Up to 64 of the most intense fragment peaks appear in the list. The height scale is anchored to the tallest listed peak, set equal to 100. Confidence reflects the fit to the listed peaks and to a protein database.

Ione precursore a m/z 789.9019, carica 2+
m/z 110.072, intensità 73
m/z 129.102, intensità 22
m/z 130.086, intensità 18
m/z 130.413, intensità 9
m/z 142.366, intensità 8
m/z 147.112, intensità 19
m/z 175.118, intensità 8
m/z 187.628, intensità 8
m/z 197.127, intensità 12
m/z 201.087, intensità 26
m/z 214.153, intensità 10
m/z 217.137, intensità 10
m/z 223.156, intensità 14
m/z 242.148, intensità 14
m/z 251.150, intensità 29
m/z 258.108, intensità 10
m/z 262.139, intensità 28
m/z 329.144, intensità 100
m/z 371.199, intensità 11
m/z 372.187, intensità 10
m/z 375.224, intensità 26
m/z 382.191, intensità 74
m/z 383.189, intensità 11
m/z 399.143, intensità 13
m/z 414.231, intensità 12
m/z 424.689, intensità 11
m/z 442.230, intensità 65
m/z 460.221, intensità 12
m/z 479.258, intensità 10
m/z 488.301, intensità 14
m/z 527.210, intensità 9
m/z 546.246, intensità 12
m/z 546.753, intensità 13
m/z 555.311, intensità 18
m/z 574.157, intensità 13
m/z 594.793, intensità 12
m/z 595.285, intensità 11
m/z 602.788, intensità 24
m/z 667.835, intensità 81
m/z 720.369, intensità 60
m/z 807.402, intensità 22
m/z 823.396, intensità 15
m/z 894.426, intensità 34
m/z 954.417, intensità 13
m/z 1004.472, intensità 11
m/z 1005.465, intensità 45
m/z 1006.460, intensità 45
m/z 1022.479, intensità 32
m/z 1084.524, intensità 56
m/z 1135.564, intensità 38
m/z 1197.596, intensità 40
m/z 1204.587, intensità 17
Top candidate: MLHLDENTHLIDK
Match confidence: 99%
Modified residues: none
Calculated monoisotopic mass: 1577.7872 Da
Precursor mass error: +1.3 ppm
Cleavages seen: 8 of 12
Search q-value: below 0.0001
Organism: Bacillus atrophaeus
Precursor neutral mass: 1577.789 Da
Residues whose order the peaks leave open: M1-L2, D5-T8
Fragment assignments: imm. H (110.072), y1-H2O (129.102), y1-NH3 (130.086), y1 (147.112), a2 (217.137), y2 (262.139), y3 (375.224), b3 (382.191), LHLD internal (479.258), y4 (488.301), b9^2 (546.246), b9^2 13C (546.753), b10^2 (602.788), y11^2 (667.835), b8 (954.417), y9 (1084.524), y10 (1197.596), b10 (1204.587)

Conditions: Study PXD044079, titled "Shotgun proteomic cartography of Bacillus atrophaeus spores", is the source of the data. Species of origin: Bacillus atrophaeus ATCC 9372. The protein sample was treated with trypsin for digestion. Spectra from Q Exactive HF.